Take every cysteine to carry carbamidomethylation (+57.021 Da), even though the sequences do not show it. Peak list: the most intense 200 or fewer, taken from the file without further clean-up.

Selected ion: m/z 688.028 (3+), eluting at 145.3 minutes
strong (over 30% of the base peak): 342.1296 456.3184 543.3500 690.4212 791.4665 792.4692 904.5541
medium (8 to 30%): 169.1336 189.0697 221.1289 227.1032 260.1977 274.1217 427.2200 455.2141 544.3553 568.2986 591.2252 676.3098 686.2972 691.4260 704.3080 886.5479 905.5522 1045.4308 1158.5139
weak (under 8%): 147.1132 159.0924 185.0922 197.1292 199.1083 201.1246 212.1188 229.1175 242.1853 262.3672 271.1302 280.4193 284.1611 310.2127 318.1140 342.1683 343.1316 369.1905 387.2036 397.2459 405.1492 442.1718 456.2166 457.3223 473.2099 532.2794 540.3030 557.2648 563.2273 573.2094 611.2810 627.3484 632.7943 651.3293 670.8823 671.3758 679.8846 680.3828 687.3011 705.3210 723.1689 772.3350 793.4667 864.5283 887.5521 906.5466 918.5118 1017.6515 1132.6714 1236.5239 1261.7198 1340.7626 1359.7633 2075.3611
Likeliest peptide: MGESWIPEDLLTFSPVLK (near certain, 99%)
Elemental formula: C96H148N20O28S
Monoisotopic mass: 2061.0493 Da
Explained intensity: 87%
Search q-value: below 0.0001
Species: Mus musculus
Observed mass: 2061.062 Da
Stretches of unproven order: M1-G2, P15-V16
Fragment ions: 147.1132 [y1]; 159.0924 [imm W]; 169.1336 [internal PV-CO]; 185.0922 [internal SP]; 189.0697 [b2]; 197.1292 [internal PV]; 199.1083 [internal PE-CO]; 201.1246 [internal DL-CO]; 227.1032 [internal PE]; 229.1175 [internal DL]; 242.1853 [y2-H2O]; 260.1977 [y2]; 274.1217 [internal SW]; 284.1611 [internal SPV]; 310.2127 [internal PVL]; 318.1140 [b3]; 342.1296 [internal PED]; 343.1316 [internal PED 13C]; 369.1905 [internal SWI-H2O]; 387.2036 [internal SWI]; 397.2459 [internal SPVL]; 405.1492 [b4]; 455.2141 [internal IPED]; 456.2166 [internal IPED 13C]; 456.3184 [y4]; 457.3223 [y4 13C]; 543.3500 [y5]; 544.3553 [y5 13C]; 563.2273 [a5]; 568.2986 [internal PEDLL]; 573.2094 [b5-H2O]; 591.2252 [b5]; 670.8823 [y12-H2O++]; 671.3758 [y12-NH3++]; 676.3098 [a6]; 679.8846 [y12++]; 680.3828 [y12++ 13C]; 686.2972 [b6-H2O]; 687.3011 [b6-H2O 13C]; 690.4212 [y6]; 691.4260 [y6 13C]; 704.3080 [b6]; 791.4665 [y7]; 792.4692 [y7 13C]; 793.4667 [y7 13C2]; 886.5479 [y8-H2O]; 887.5521 [y8-H2O 13C]; 904.5541 [y8]; 905.5522 [y8 13C]; 1017.6515 [y9]; 1045.4308 [b9]; 1132.6714 [y10]; 1158.5139 [b10]; 1261.7198 [y11]; 1340.7626 [y12-H2O]

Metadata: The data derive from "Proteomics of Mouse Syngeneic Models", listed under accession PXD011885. Sample source (organism): Mus musculus. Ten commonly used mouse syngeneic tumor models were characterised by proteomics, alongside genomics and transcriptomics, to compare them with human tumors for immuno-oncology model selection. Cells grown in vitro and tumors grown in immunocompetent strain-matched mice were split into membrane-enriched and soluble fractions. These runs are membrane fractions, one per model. Recorded for this sample: strain: RENCA; tumor type: renal cancer; extract: membrane-enriched fraction. Digestion protease: trypsin. Precursors were fragmented using HCD; instrument: Q Exactive.